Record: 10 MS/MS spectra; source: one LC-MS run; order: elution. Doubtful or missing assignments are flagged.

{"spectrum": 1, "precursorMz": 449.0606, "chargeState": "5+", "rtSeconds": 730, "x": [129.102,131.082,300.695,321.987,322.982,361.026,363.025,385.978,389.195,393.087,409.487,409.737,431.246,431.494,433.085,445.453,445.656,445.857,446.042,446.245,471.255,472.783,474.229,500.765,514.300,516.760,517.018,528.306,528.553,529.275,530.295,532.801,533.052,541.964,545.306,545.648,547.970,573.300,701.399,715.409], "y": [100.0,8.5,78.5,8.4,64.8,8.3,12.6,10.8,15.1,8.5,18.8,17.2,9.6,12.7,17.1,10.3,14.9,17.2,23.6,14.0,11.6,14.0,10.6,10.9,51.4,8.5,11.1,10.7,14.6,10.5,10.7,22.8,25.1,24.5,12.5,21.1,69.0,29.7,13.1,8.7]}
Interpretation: RDTTVKPGAKKDTKDSRPKL (confidence 90%)
Monoisotopic mass: 2240.2601 Da | Precursor error: +2.9 ppm | Intensity explained: 40% | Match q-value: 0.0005 | Organism: Homo sapiens | Residues whose order the peaks leave open: R1-T4, P7-K11, T13-K14, S16-L20
Explained peaks: 300.695 y5^2+ | 445.453 p-H2O^5+ | 445.656 p-NH3^5+ | 445.857 p-NH3^5+ M+1 | 472.783 y8^2+ | 474.229 b4 | 514.300 y14^3+ | 530.295 y9^2+ | 545.306 a5 | 547.970 b15^3+ | 573.300 b5 | 701.399 b6 | 715.409 y6

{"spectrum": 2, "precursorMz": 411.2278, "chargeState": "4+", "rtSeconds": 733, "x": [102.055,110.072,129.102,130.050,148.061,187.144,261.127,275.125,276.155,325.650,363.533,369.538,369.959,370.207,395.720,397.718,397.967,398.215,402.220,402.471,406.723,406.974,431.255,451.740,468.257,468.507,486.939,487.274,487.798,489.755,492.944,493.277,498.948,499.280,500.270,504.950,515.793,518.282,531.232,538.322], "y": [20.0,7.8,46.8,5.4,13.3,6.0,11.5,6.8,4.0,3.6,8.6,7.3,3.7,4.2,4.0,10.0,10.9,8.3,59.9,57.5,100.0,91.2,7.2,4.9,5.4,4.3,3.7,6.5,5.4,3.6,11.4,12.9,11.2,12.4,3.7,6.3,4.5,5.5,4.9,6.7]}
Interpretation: EGDKHTLSKKELKE (confidence 99%)
Monoisotopic mass: 1640.8733 Da | Precursor error: +5.3 ppm | Intensity explained: 51% | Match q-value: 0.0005 | Organism: Homo sapiens | Residues whose order the peaks leave open: G2-H5, S8-K10, E11-L12
Explained peaks: 102.055 a1 | 110.072 H immonium | 130.050 y1-H2O | 148.061 y1 | 275.125 b5-H2O^2+ | 276.155 y2 | 325.650 b6-H2O^2+ | 406.723 p-H2O^4+ | 406.974 p-H2O^4+ M+1 | 431.255 y7^2+ | 487.798 y8^2+ | 489.755 b9-H2O^2+ | 498.948 b13^3+ | 499.280 b13^3+ M+1 | 500.270 y4-H2O | 504.950 y13^3+ | 518.282 y4 | 538.322 y9^2+

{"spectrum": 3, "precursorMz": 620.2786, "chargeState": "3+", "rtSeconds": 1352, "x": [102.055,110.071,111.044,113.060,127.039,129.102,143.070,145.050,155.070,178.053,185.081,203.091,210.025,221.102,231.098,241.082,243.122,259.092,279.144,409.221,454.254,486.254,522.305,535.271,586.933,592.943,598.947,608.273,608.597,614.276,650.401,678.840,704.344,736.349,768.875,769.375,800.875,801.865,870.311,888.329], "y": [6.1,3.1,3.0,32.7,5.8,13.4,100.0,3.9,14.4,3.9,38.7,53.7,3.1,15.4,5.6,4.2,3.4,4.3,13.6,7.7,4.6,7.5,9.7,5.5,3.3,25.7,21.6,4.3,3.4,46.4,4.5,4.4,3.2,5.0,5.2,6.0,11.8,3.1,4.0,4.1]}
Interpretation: EEEDNRDSSM[Oxidation]KLSFR (confidence 99%)
Monoisotopic mass: 1857.8163 Da | Precursor error: -1.3 ppm | Intensity explained: 31% | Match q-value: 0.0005 | Organism: Homo sapiens | Residues whose order the peaks leave open: N5-D7, S8-M10, S13-R15
Explained peaks: 102.055 a1 | 231.098 a2 | 241.082 b2-H2O | 259.092 b2 | 409.221 y3 | 454.254 y8-CH4SO^2+ | 486.254 y8^2+ | 522.305 y4 | 598.947 p-CH4SO^3+ | 614.276 p-H2O^3+ | 650.401 y5 | 678.840 y11^2+ | 736.349 y12^2+ | 768.875 y13-CH4SO^2+ | 769.375 y13-CH4SO^2+ M+1 | 800.875 y13^2+ | 888.329 b7

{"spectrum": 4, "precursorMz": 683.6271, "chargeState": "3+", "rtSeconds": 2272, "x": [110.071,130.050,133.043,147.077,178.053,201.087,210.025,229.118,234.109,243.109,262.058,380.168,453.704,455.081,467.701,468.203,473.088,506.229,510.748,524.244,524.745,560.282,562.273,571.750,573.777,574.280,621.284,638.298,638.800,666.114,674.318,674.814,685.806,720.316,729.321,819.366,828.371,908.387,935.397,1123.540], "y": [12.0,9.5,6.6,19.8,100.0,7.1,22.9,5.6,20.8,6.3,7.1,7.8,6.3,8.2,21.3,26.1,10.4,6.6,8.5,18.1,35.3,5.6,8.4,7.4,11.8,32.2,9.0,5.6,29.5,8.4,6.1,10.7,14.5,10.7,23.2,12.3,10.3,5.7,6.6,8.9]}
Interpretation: SRMPIC[Carbamidomethyl]EHMVESPTC[Carbamidomethyl]SQ (confidence 99%)
Monoisotopic mass: 2047.8584 Da | Precursor error: +0.5 ppm | Intensity explained: 28% | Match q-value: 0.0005 | Organism: Homo sapiens | Residues whose order the peaks leave open: S1-H8, P13-T14
Explained peaks: 110.071 H immonium | 130.050 y1-NH3 | 133.043 C(cam) immonium | 147.077 y1 | 234.109 y2 | 506.229 b8^2+ | 571.750 b9^2+ | 621.284 b10^2+ | 685.806 b11^2+ | 720.316 b12-H2O^2+ | 729.321 b12^2+ | 819.366 b14-H2O^2+ | 828.371 b14^2+ | 908.387 b15^2+

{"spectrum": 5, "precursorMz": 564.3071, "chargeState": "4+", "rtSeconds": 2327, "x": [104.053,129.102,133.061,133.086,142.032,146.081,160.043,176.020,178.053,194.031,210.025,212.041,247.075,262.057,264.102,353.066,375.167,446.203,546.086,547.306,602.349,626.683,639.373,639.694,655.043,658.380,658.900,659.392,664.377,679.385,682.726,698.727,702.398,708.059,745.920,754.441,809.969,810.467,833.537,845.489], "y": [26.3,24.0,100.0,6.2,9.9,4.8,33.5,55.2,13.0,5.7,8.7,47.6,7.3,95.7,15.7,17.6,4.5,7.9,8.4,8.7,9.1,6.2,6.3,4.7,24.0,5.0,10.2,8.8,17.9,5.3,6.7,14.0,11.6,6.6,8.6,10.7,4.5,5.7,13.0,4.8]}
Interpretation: KVLKQVHPDTGISSKAMGIMN (confidence 99%)
Monoisotopic mass: 2253.1973 Da | Precursor error: +0.9 ppm | Intensity explained: 35% | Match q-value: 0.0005 | Residues whose order the peaks leave open: K1-H7, P8-G11, I12-S13, M17-G18
Explained peaks: 104.053 M immonium | 133.061 y1 | 247.075 y2-NH3 | 264.102 y2 | 602.349 b11^2+ | 626.683 b18^3+ | 664.377 b19^3+ | 702.398 b13^2+ | 708.059 b20^3+ | 745.920 b14^2+ | 809.969 b15^2+ | 810.467 b15^2+ M+1 | 833.537 b7 | 845.489 b16^2+

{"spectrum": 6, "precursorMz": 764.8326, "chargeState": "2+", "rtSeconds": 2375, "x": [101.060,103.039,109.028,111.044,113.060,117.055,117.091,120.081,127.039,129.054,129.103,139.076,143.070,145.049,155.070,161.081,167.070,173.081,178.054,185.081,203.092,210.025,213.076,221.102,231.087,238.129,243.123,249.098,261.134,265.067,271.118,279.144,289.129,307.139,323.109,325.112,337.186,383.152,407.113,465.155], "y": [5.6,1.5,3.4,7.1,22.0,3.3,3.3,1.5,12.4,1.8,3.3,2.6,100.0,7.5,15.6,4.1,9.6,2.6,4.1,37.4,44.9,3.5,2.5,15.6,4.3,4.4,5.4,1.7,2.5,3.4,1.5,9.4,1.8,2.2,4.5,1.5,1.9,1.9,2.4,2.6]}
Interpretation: unknown

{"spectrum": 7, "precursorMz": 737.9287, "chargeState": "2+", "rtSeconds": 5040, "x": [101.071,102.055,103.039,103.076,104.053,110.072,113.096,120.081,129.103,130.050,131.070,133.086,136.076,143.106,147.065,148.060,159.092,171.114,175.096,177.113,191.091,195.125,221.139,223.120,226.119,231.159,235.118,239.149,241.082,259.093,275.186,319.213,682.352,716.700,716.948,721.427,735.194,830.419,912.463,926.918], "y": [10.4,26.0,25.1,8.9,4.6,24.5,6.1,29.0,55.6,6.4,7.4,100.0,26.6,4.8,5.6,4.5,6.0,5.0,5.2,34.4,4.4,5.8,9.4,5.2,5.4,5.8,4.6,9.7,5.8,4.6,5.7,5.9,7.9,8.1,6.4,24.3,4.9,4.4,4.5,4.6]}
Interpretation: no peptide assigned

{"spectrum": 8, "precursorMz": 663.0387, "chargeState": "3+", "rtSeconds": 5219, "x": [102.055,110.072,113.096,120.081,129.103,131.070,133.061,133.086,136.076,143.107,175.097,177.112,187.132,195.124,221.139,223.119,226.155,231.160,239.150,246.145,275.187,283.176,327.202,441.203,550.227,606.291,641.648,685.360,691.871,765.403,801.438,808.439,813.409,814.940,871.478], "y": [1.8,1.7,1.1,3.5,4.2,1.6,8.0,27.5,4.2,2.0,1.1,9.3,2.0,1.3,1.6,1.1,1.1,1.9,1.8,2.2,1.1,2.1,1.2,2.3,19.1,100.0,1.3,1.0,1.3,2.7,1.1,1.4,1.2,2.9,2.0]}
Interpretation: AENKEIQKLAEQFVLLN (confidence 90%)
Monoisotopic mass: 1986.0786 Da | Precursor error: +7.9 ppm | Intensity explained: 12% | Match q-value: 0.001 | Organism: Homo sapiens | Residues whose order the peaks leave open: A1-I6, K8-Q12
Explained peaks: 102.055 E immonium | 120.081 F immonium | 133.061 y1 | 246.145 y2 | 685.360 b6 | 691.871 b12^2+ | 765.403 b13^2+ | 813.409 b7 | 814.940 b14^2+ | 871.478 b15^2+

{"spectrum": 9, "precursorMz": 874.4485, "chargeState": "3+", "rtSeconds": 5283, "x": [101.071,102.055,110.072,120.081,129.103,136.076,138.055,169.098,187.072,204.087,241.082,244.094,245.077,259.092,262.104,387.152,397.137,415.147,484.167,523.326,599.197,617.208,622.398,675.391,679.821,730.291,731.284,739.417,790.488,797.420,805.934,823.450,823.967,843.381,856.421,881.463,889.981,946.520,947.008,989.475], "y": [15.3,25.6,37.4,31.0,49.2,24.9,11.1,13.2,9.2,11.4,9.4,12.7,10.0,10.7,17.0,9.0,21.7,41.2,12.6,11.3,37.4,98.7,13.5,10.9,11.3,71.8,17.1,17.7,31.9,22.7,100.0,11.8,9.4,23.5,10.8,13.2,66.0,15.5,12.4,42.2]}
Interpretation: [Gln->pyro-Glu]-QDSTSDLIPAPPLSKVPLQQNFQD (confidence 90%)
Monoisotopic mass: 2620.3021 Da | Precursor error: +8.2 ppm | Intensity explained: 68% | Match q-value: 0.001 | Organism: Homo sapiens | Residues whose order the peaks leave open: Q1-T4, S5-D6, P9-A10, P11-V16, P17-F22, Q23-D24
Explained peaks: 101.071 Q immonium | 120.081 F immonium | 169.098 internal PA | 244.094 y2-H2O | 245.077 y2-NH3 | 262.104 y2 | 387.152 a4 | 397.137 b4-H2O | 415.147 b4 | 484.167 b5-H2O | 523.326 internal PPLSK | 599.197 b6-H2O | 617.208 b6 | 622.398 internal PPLSKV | 730.291 b7 | 797.420 y14-NH3^2+ | 805.934 y14^2+ | 843.381 b8 | 881.463 y16-NH3^2+ | 889.981 y16^2+ | 946.520 y17^2+ | 989.475 y8

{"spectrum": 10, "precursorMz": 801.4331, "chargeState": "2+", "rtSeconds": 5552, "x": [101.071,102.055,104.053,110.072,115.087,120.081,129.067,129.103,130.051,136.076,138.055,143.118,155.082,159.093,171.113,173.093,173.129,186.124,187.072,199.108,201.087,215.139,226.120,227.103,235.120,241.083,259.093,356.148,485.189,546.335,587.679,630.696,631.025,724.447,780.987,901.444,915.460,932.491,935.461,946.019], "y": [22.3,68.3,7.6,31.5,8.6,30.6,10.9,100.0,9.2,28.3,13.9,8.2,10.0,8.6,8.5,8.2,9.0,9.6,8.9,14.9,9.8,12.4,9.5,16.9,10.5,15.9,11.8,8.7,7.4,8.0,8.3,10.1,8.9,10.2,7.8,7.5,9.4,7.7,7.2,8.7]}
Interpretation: none found

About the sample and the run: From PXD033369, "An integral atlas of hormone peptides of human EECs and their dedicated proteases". The sample analysed here came from Homo sapiens. Sample conditions: genotype: wild type. Proteolytic digestion was not part of the sample preparation. MS/MS acquired on Orbitrap Exploris 480.